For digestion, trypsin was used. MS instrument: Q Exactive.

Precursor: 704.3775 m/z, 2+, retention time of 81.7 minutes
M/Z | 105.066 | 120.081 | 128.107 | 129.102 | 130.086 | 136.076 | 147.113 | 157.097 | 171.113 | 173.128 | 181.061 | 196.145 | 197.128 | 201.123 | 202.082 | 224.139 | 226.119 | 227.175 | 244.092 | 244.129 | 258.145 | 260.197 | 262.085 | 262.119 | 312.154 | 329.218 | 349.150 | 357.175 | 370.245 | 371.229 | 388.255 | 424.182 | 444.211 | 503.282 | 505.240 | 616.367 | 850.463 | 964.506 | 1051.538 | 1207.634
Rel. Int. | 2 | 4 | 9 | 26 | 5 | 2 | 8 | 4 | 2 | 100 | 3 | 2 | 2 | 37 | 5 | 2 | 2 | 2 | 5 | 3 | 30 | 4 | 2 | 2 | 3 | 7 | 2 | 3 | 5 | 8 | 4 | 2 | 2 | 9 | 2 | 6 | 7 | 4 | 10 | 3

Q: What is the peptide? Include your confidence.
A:
1) SIGVSNFSLDQLK	near certain, 99%

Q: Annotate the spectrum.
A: 120.081 (imm. F); 129.102 (y(1)-H2O); 130.086 (y(1)-NH3); 147.113 (y(1)); 157.097 (int(GV)); 171.113 (int(IG)); 173.128 (a(2)); 201.123 (b(2)); 202.082 (int(SN)); 226.119 (int(GVS-H2O)); 244.092 (int(DQ)); 244.129 (int(GVS)); 258.145 (b(3)); 260.197 (y(2)); 262.119 (int(NF)); 349.150 (int(SNF)); 357.175 (int(LDQ)); 370.245 (y(3)-H2O); 371.229 (y(3)-NH3); 388.255 (y(3)); 444.211 (int(SLDQ)); 503.282 (y(4)); 616.367 (y(5)); 850.463 (y(7)); 964.506 (y(8)); 1051.538 (y(9)); 1207.634 (y(11))

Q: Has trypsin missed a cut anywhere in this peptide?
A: Missed cleavages: none.